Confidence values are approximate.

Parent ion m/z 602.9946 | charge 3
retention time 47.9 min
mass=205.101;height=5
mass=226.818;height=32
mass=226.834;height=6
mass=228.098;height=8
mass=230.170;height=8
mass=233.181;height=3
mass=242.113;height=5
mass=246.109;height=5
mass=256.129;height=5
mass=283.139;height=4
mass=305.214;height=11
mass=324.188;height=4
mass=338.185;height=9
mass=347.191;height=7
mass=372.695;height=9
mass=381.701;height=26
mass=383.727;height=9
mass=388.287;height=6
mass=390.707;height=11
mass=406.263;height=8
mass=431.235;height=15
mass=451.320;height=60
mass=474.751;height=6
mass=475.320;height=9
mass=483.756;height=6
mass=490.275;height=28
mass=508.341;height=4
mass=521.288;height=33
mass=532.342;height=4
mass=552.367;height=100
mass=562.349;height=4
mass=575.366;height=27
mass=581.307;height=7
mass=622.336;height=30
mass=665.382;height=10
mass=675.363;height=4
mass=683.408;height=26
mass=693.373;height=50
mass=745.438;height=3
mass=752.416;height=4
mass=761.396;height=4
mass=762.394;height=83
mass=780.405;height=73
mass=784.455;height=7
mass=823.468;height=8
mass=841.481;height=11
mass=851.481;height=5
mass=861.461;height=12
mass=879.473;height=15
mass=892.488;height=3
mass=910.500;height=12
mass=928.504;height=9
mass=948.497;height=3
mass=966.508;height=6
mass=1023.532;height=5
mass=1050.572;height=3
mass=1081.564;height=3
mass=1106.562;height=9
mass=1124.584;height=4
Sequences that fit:
1) [TMTpro]-TDTASVSGTMTK[TMTpro] | 0.99
Modified residues: a TMTpro tag on the N-terminus and a TMTpro tag on K12; Error: -3.9 ppm; Share of listed intensity explained: 70%; Cleavages seen: 11 of 11; Protein's organism: Bdellovibrio bacteriovorus; Measured neutral mass: 1805.962 Da; Residues the ladder does not order: none
Fragment ions: internal SGT-H2O 228.098, internal SGT 246.109, intact tag 305.214, y4-H2O^2+ 383.727, b1 406.263, y1 451.320, b2 521.288, y2 552.367, b3 622.336, a4 665.382, b4-H2O 675.363, y3 683.408, b4 693.373, b5-H2O 762.394, b5 780.405, y4 784.455, y5-H2O 823.468, y5 841.481, a6 851.481, b6-H2O 861.461, b6 879.473, y6-H2O 910.500, y6 928.504, b7-H2O 948.497, b7 966.508, b8 1023.532, b9-H2O 1106.562, b9 1124.584

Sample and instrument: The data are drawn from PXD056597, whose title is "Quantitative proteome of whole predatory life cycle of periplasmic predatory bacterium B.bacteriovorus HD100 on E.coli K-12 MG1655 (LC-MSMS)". The sample under study is from Bdellovibrio bacteriovorus HD100. Conditions of this sample: strain: HD100 and K-12 MG1655; material: cell pellet; genotype: wild type; medium: Ca/HEPES buffer. Enzyme used for proteolysis: trypsin. The measurements were made on Orbitrap Fusion Lumos.